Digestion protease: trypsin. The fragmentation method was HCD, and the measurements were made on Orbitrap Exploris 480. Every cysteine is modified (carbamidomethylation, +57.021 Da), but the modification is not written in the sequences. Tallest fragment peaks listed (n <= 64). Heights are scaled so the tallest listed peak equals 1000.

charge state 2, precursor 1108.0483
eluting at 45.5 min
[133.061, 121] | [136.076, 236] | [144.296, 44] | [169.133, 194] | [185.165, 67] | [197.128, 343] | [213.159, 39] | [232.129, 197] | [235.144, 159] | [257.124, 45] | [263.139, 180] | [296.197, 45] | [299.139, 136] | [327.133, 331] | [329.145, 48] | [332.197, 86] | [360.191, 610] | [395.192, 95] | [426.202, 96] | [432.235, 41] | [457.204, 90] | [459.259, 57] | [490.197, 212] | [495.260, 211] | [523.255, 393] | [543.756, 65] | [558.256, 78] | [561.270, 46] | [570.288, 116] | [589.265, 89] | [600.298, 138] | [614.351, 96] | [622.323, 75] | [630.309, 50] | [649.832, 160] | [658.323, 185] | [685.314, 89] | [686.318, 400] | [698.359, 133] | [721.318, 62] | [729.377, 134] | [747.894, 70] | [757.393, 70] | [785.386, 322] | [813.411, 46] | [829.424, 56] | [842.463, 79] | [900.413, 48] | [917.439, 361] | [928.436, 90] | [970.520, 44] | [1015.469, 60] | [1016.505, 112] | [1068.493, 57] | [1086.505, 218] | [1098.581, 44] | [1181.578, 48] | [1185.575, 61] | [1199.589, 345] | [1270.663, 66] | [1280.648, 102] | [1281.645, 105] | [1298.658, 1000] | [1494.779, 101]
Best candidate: AEQQLDKDSAIVPVYYYVN (confidence 99%)
Theoretical neutral mass: 2214.0845 Da
Precursor mass error: -1.1 ppm
Intensity explained: 87%
Bonds covered: 16 of 18
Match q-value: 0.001
Precursor neutral mass: 2214.082 Da
Specificity: one end was not made by the enzyme
Labelled peaks:
[133.061, 121] y1 | [136.076, 236] imm. Y | [144.296, 44] ? | [169.133, 194] internal-VP-28 | [185.165, 67] internal-IV-28 | [197.128, 343] internal-VP | [213.159, 39] internal-IV | [232.129, 197] y2 | [235.144, 159] internal-VY-28 | [257.124, 45] internal-QQ | [263.139, 180] internal-VY | [296.197, 45] internal-VPV | [299.139, 136] internal-YY-28 | [327.133, 331] internal-YY | [329.145, 48] b3 | [332.197, 86] ? | [360.191, 610] internal-PVY | [395.192, 95] y3 | [426.202, 96] internal-VYY | [432.235, 41] ? | [457.204, 90] b4 | [459.259, 57] internal-VPVY | [490.197, 212] internal-YYY | [495.260, 211] ? | [523.255, 393] internal-PVYY | [543.756, 65] b10^2+ | [558.256, 78] y4 | [561.270, 46] ? | [570.288, 116] b5 | [589.265, 89] internal-VYYY | [600.298, 138] b11^2+ | [614.351, 96] ? | [622.323, 75] ? | [630.309, 50] ? | [649.832, 160] b12^2+ | [658.323, 185] ? | [685.314, 89] b6 | [686.318, 400] internal-PVYYY | [698.359, 133] b13^2+ | [721.318, 62] y5 | [729.377, 134] ? | [747.894, 70] b14^2+ | [757.393, 70] ? | [785.386, 322] internal-PVYYYV | [813.411, 46] b7 | [829.424, 56] b15^2+ | [842.463, 79] ? | [900.413, 48] y7-17 | [917.439, 361] y7 | [928.436, 90] b8 | [970.520, 44] ? | [1015.469, 60] b9 | [1016.505, 112] y8 | [1068.493, 57] b10-18 | [1086.505, 218] b10 | [1098.581, 44] ? | [1181.578, 48] b11-18 | [1185.575, 61] ? | [1199.589, 345] b11 | [1270.663, 66] a12 | [1280.648, 102] b12-18 | [1281.645, 105] b12-18 isotope | [1298.658, 1000] b12 | [1494.779, 101] b14